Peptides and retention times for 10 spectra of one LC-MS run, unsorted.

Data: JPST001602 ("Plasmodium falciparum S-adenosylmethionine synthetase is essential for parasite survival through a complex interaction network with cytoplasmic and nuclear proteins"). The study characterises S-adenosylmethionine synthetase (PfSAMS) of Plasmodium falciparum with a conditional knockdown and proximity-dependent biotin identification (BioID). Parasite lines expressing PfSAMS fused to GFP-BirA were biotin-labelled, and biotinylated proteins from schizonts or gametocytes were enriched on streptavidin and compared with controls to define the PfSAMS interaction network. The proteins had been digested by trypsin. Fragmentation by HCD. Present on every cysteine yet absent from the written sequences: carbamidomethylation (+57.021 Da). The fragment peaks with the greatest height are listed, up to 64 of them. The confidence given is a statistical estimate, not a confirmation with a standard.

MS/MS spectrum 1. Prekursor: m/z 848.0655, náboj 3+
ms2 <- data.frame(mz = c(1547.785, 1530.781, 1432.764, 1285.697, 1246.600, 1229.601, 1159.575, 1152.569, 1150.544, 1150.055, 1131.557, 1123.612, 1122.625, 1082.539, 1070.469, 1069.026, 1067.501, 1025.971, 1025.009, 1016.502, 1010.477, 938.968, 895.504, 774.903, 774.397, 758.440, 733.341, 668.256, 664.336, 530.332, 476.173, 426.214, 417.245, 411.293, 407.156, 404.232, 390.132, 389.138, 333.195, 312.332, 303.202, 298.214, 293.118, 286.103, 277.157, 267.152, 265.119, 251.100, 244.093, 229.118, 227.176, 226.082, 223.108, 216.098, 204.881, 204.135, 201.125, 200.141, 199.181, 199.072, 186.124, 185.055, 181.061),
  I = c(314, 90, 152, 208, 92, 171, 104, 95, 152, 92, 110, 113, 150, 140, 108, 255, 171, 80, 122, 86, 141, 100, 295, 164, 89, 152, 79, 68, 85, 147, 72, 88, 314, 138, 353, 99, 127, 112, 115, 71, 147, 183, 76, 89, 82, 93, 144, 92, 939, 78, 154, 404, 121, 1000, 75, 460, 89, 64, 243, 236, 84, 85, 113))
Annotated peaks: 204.14 (y2) | 303.20 (y3) | 417.25 (y4) | 530.33 (y5) | 758.44 (y7) | 895.50 (y8) | 1122.63 (y10) | 1285.70 (y11) | 1432.76 (y12) | 1547.79 (y13) | 774.40 (y13++) | 938.97 (y16++) | 1025.01 (y18++) | 1150.06 (y20++) | 244.09 (b2) | 407.16 (b3) | 186.12 (y2-H2O) | 1530.78 (y13-NH3) | 1016.50 (y18-NH3++) | 226.08 (b2-H2O) | 390.13 (b3-NH3) | 476.17 (b4-H2O) | 216.10 (a2) | 199.18 (int. II-CO) | 201.13 (int. SI) | 223.11 (int. YS-CO) | 227.18 (int. II) | 229.12 (int. ID) | 251.10 (int. YS) | 774.90 (y13++ iso1)
Candidates: {"NEYSGDESIDFYNLHDIINVGK": 0.99}
RT: 37.3 min

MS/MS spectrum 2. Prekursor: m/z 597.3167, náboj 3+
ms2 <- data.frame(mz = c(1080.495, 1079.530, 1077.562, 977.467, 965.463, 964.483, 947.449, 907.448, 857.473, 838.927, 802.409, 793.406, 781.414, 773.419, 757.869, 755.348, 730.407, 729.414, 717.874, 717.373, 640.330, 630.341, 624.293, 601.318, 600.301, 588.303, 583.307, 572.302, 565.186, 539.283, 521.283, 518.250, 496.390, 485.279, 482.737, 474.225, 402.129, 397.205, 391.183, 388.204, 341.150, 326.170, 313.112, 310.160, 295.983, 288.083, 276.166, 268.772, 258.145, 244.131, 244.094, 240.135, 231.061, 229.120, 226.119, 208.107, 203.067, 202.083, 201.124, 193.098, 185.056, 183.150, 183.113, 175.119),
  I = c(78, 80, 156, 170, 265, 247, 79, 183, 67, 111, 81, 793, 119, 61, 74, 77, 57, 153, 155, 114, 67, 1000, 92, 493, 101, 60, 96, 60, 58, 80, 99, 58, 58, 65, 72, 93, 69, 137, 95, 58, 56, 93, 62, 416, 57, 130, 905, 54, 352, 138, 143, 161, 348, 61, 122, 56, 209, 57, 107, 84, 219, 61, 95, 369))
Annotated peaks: 391.18 (y3) | 601.32 (y5) | 729.41 (y6) | 857.47 (y7) | 1077.56 (y9) | 539.28 (y9++) | 717.37 (y12++) | 781.41 (y13++) | 521.28 (y13+++) | 838.93 (y14++) | 229.12 (b2) | 600.30 (b5) | 258.15 (y2-H2O) | 583.31 (y5-H2O) | 201.12 (a2) | 572.30 (a5) | 326.17 (int. PLD) | 717.87 (y12++ iso1)
Candidates: {"IDKNEIGYQKPLDEK": 0.99}
RT: 19.1 min

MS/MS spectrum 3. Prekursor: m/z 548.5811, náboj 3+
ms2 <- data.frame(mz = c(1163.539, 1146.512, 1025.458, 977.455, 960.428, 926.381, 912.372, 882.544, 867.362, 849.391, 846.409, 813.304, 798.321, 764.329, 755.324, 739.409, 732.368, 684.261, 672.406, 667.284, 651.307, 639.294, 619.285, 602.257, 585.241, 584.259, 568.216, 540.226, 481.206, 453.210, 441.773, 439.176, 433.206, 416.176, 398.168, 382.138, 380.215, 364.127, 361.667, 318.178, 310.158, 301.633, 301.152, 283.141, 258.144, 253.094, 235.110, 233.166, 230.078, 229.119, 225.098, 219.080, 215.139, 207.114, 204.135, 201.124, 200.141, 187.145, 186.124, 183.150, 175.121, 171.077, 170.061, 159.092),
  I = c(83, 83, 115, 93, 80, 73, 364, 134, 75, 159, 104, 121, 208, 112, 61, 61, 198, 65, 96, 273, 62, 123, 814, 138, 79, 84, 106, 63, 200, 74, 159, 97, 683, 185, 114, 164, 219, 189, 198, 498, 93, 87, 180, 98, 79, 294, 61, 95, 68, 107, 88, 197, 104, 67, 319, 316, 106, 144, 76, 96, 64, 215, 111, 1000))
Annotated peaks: 204.14 (y2) | 318.18 (y3) | 433.21 (y4) | 619.29 (y5) | 732.37 (y6) | 846.41 (y7) | 977.46 (y8) | 1163.54 (y9) | 229.12 (b2) | 481.21 (b4) | 667.28 (b5) | 798.32 (b6) | 912.37 (b7) | 1025.46 (b8) | 186.12 (y2-H2O) | 301.15 (y3-NH3) | 416.18 (y4-NH3) | 602.26 (y5-NH3) | 301.63 (y5-NH3++) | 960.43 (y8-NH3) | 1146.51 (y9-NH3) | 764.33 (y12-NH3++) | 201.12 (a2) | 453.21 (a4) | 639.29 (a5) | 225.10 (int. DH-CO) | 230.08 (int. DN) | 253.09 (int. DH) | 364.13 (int. EDH-H2O) | 382.14 (int. EDH) | 439.18 (int. DHW) | 568.22 (int. EDHW) | 159.09 (immonium W)
Candidates: {"VEDHWMNLWDNGK": 0.99}
RT: 31.5 min

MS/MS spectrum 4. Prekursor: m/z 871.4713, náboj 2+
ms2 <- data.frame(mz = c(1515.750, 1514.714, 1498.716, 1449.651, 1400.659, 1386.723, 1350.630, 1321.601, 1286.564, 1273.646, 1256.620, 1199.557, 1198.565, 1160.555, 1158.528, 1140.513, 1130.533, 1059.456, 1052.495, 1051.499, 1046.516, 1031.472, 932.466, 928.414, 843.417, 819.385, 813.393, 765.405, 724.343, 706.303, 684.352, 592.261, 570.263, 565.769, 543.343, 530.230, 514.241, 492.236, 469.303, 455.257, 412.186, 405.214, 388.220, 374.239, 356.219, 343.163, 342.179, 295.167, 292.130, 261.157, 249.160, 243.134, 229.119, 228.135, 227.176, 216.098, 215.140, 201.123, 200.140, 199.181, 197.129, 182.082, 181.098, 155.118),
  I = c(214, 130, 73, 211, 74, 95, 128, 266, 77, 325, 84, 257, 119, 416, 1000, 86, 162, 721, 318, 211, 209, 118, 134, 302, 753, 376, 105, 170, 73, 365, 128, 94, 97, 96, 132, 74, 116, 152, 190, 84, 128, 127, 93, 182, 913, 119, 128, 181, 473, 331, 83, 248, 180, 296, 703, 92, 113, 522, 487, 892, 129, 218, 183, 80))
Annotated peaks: 592.26 (y5) | 706.30 (y6) | 819.39 (y7) | 932.47 (y8) | 1046.52 (y9) | 1160.56 (y10) | 1273.65 (y11) | 1386.72 (y12) | 227.18 (b2) | 356.22 (b3) | 469.30 (b4) | 1256.62 (y11-NH3) | 199.18 (a2) | 342.18 (int. LNN)
Candidates: {"IIEILNNIINNSEDK": 0.99}
RT: 38.9 min

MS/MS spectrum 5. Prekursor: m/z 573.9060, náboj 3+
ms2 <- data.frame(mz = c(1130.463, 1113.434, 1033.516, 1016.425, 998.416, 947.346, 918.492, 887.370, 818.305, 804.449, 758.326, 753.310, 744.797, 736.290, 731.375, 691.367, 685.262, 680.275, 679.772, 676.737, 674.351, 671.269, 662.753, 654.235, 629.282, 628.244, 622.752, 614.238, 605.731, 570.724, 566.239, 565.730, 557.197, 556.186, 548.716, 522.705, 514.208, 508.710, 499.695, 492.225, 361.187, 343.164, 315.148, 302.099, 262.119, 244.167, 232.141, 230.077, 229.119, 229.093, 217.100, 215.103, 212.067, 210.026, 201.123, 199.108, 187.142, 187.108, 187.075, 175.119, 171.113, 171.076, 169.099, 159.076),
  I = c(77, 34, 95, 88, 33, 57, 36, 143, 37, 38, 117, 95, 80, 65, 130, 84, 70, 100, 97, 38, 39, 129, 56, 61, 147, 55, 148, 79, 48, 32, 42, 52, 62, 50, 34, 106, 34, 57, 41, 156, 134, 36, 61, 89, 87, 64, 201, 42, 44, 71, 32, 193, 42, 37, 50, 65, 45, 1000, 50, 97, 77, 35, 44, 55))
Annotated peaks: 175.12 (y1) | 232.14 (y2) | 361.19 (y3) | 492.23 (y4) | 629.28 (y5) | 315.15 (y5++) | 758.33 (y6) | 887.37 (y7) | 1016.43 (y8) | 508.71 (y8++) | 1130.46 (y9) | 565.73 (y9++) | 622.75 (y10++) | 679.77 (y11++) | 753.31 (y12++) | 215.10 (b2) | 680.28 (b11++) | 744.80 (b12++) | 998.42 (y8-H2O) | 499.70 (y8-H2O++) | 1113.43 (y9-NH3) | 614.24 (y10-NH3++) | 605.73 (b10-H2O++) | 671.27 (b11-H2O++) | 736.29 (b12-NH3++) | 187.11 (a2) | 229.09 (int. NN) | 262.12 (int. FN)
Candidates: {"DVFNNNEEEHMEGR": 0.99}
RT: 20.1 min

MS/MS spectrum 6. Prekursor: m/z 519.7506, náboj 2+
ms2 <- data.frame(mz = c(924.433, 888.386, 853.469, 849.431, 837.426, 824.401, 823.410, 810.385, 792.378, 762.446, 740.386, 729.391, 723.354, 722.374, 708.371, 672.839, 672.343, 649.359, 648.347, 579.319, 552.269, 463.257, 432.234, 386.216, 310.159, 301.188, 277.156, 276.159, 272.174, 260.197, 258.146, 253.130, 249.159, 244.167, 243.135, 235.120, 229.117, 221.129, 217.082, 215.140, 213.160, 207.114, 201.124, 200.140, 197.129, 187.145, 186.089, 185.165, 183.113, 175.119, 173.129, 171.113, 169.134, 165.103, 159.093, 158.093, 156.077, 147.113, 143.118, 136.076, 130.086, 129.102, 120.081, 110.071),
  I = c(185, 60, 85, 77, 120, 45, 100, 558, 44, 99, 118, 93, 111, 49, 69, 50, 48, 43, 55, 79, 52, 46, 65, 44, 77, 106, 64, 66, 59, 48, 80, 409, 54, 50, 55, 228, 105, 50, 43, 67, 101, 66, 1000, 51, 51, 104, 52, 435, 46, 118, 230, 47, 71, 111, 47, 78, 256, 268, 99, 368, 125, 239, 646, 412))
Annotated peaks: 147.11 (y1) | 244.17 (y2) | 301.19 (y3) | 432.23 (y4) | 723.35 (y7) | 810.39 (y8) | 229.12 (b2) | 129.10 (y1-H2O) | 130.09 (y1-NH3) | 792.38 (y8-H2O) | 201.12 (a2) | 258.15 (int. ISG) | 120.08 (immonium F)
Candidates: {"DISGSFMGPK": 0.99}
RT: 25.1 min

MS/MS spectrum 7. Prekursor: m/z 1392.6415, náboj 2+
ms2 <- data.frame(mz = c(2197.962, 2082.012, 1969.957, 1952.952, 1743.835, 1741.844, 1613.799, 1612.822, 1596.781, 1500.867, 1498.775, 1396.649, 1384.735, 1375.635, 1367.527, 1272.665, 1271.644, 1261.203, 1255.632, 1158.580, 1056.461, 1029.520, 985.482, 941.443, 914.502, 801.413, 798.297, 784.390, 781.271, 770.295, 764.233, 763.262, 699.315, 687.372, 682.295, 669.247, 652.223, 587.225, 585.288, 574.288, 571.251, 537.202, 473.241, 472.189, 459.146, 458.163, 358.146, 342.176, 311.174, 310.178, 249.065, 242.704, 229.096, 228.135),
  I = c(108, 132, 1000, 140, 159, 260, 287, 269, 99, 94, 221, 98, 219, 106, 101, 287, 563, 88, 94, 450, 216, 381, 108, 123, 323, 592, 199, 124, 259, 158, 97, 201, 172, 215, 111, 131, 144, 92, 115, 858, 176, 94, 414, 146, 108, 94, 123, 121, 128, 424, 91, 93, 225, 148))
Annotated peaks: 310.18 (y2) | 473.24 (y3) | 574.29 (y4) | 687.37 (y5) | 801.41 (y6) | 914.50 (y7) | 1029.52 (y8) | 1158.58 (y9) | 1271.64 (y10) | 1384.74 (y11) | 1498.78 (y12) | 1612.82 (y13) | 1741.84 (y14) | 1969.96 (y16) | 985.48 (y16++) | 228.14 (b2) | 342.18 (b3) | 571.25 (b5) | 784.39 (y6-NH3) | 1952.95 (y16-NH3) | 669.25 (b6-NH3) | 798.30 (b7-NH3) | 358.15 (int. EPM) | 458.16 (int. NNND) | 459.15 (int. NNDD) | 472.19 (int. PMEN) | 699.32 (int. PMENNL)
Candidates: {"LNNNDDEPMENNLLEDINITYYK": 0.99}
RT: 39.7 min

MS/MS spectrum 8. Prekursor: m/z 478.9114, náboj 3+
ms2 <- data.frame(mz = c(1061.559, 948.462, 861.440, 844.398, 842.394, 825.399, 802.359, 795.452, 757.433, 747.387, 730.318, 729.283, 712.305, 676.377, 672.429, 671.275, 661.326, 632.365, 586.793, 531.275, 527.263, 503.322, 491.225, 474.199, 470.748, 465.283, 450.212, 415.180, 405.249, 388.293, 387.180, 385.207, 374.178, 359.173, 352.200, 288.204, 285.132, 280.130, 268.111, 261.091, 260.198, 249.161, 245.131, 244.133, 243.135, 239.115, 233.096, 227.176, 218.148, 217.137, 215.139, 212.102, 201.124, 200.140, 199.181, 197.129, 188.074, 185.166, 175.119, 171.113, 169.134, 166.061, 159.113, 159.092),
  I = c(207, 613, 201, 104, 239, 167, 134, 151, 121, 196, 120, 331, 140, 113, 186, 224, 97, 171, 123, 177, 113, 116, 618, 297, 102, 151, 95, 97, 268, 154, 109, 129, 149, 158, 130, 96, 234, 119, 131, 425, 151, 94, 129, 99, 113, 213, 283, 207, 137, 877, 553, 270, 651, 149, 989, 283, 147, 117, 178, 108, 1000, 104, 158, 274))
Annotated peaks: 260.20 (y2) | 388.29 (y3) | 503.32 (y4) | 632.37 (y5) | 747.39 (y6) | 861.44 (y7) | 948.46 (y8) | 1061.56 (y9) | 531.28 (y9++) | 661.33 (y11++) | 245.13 (b2) | 374.18 (b3) | 844.40 (y7-NH3) | 586.79 (y10-H2O++) | 217.14 (a2)
Candidates: {"IMELSNDEDKIK": 0.99}
RT: 22.0 min

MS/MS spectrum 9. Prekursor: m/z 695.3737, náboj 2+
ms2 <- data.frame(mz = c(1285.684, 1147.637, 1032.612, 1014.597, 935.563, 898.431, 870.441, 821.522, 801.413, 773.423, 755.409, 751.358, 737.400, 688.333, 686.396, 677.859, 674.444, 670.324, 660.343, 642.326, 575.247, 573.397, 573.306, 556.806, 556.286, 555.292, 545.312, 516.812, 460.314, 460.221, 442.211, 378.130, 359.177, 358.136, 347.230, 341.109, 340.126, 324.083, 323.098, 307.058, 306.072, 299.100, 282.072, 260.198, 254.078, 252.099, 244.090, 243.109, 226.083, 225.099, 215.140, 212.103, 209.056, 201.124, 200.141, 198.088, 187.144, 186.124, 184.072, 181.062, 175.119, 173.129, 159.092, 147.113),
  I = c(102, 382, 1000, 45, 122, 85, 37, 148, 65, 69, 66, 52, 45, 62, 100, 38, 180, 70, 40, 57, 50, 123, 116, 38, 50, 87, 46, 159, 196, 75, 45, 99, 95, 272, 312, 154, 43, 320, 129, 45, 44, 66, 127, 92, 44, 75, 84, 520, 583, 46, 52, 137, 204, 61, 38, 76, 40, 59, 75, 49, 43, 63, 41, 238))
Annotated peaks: 147.11 (y1) | 260.20 (y2) | 347.23 (y3) | 460.31 (y4) | 573.40 (y5) | 674.44 (y6) | 821.52 (y7) | 935.56 (y8) | 1032.61 (y9) | 516.81 (y9++) | 1147.64 (y10) | 243.11 (b2) | 358.14 (b3) | 1014.60 (y9-H2O) | 225.10 (b2-H2O) | 226.08 (b2-NH3) | 340.13 (b3-H2O) | 341.11 (b3-NH3) | 173.13 (int. IS-CO) | 187.14 (int. TL-CO) | 201.12 (int. IS) | 212.10 (int. PN) | 215.14 (int. TL) | 460.22 (int. PNFT) | 573.31 (int. PNFTL)
Candidates: {"NQDPNFTLISIK": 0.99}
RT: 33.4 min

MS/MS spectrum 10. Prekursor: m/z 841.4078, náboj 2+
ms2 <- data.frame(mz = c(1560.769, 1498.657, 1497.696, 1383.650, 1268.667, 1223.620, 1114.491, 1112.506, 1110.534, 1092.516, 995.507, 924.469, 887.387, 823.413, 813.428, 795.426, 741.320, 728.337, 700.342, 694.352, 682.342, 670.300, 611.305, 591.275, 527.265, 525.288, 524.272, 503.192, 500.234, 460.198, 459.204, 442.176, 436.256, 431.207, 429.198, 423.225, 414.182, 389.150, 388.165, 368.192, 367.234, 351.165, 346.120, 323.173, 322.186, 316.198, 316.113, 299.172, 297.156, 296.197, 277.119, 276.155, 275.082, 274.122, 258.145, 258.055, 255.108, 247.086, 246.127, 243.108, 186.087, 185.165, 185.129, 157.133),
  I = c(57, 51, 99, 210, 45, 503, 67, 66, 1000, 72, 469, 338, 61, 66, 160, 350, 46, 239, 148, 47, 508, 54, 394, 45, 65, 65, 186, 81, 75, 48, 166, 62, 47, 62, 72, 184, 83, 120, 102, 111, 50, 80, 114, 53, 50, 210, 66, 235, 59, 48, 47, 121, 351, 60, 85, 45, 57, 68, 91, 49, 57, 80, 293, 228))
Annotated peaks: 276.16 (y2) | 423.23 (y3) | 524.27 (y4) | 611.31 (y5) | 682.34 (y6) | 795.43 (y7) | 924.47 (y8) | 995.51 (y9) | 1110.53 (y10) | 1223.62 (y11) | 1383.65 (y12) | 1497.70 (y13) | 185.13 (b2) | 299.17 (b3) | 459.20 (b4) | 887.39 (b8) | 258.15 (y2-H2O) | 1092.52 (y10-H2O) | 442.18 (b4-NH3) | 741.32 (b7-NH3) | 157.13 (a2) | 431.21 (a4) | 186.09 (int. AN) | 246.13 (int. CL-CO) | 247.09 (int. NC-CO) | 274.12 (int. CL) | 275.08 (int. NC) | 277.12 (int. FE) | 316.11 (int. DAE) | 346.12 (int. ANC) | 388.17 (int. NCL) | 389.15 (int. CLD) | 429.20 (int. LDAE) | 503.19 (int. NCLD)
Candidates: {"LANCLDAEIASTFEK": 0.99}
RT: 34.2 min